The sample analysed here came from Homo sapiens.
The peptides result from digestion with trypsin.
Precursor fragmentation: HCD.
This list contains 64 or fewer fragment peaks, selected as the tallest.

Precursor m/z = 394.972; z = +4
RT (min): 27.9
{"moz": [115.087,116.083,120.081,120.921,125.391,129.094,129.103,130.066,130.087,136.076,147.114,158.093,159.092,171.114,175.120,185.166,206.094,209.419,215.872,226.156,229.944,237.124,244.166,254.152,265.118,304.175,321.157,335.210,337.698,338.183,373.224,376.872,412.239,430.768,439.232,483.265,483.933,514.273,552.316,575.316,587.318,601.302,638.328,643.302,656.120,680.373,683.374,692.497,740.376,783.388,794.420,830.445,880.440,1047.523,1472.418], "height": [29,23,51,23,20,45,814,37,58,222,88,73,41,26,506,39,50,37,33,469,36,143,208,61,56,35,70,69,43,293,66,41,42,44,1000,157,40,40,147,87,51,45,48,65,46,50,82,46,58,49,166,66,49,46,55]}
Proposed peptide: KPKWDKNQITYR [very strong, 99%]
Modifications: none; Formula: C72H113N21O19; Intensity explained: 53%; Backbone bonds with an ion: 7 of 11
Annotated peaks:
  136.08 imm(Y)
  158.09 y1-NH3
  159.09 imm(W)
  175.12 y1
  226.16 b2
  237.12 internal TY-CO
  265.12 internal TY
  321.16 y2-NH3
  338.18 y2
  412.24 internal PKW
  439.23 y3
  552.32 y4
  638.33 b5-NH3
  680.37 y5
  794.42 y6